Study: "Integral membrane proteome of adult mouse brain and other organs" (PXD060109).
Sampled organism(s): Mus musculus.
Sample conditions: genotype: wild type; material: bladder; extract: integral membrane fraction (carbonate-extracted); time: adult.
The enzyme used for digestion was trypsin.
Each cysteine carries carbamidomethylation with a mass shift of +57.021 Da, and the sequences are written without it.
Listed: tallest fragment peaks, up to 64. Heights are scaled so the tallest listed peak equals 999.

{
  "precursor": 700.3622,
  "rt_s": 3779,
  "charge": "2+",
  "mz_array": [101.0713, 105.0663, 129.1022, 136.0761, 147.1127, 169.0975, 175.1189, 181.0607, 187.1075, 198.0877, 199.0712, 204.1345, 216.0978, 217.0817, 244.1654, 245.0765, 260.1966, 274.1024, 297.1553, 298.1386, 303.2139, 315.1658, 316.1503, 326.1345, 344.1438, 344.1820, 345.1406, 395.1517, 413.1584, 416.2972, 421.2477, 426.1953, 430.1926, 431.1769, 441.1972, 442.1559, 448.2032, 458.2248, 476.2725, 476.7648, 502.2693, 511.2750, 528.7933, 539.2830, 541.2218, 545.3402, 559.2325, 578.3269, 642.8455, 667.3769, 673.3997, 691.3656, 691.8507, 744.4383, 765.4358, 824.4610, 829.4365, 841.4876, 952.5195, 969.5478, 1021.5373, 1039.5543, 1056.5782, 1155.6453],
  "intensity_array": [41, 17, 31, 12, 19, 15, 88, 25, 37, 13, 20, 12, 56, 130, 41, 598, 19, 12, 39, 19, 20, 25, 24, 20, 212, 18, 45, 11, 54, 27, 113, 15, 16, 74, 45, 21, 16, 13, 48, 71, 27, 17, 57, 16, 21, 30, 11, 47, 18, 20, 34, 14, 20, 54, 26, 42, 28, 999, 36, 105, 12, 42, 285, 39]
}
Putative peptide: DEVSQPAQELKR
ID confidence: very high
Next best: -
Modifications: none
Calculated mass: 1398.7103 Da
Precursor error: -0.3 ppm
Explained intensity: 86%
Protein match: Collagen alpha-3(VI) chain (Col6a3, E9PWQ3)
Residues: 562-573
Order not fixed by the main ion series: none
Ion assignments:
| m/z | ion |
|---|---|
| 101.0713 | Q immonium |
| 169.0975 | internal-PA |
| 175.1189 | y1 |
| 187.1075 | internal-VS |
| 198.0877 | internal-SQ-H2O |
| 216.0978 | internal-SQ |
| 217.0817 | a2 |
| 245.0765 | b2 |
| 297.1553 | internal-QPA |
| 303.2139 | y2 |
| 315.1658 | internal-VSQ |
| 316.1503 | a3 |
| 326.1345 | b3-H2O |
| 344.1438 | b3 |
| 416.2972 | y3 |
| 421.2477 | y7++ |
| 426.1953 | internal-PAQE |
| 431.1769 | b4 |
| 476.2725 | y8-H2O++ |
| 476.7648 | y8-NH3++ |
| 528.7933 | y9++ |
| 539.2830 | internal-PAQEL |
| 541.2218 | b5-H2O |
| 545.3402 | y4 |
| 559.2325 | b5 |
| 578.3269 | y10++ |
| 642.8455 | y11++ |
| 667.3769 | internal-PAQELK |
| 673.3997 | y5 |
| 691.8507 | p-NH3++ |
| 744.4383 | y6 |
| 824.4610 | y7-NH3 |
| 841.4876 | y7 |
| 952.5195 | y8-NH3 |
| 969.5478 | y8 |
| 1039.5543 | y9-NH3 |
| 1056.5782 | y9 |
| 1155.6453 | y10 |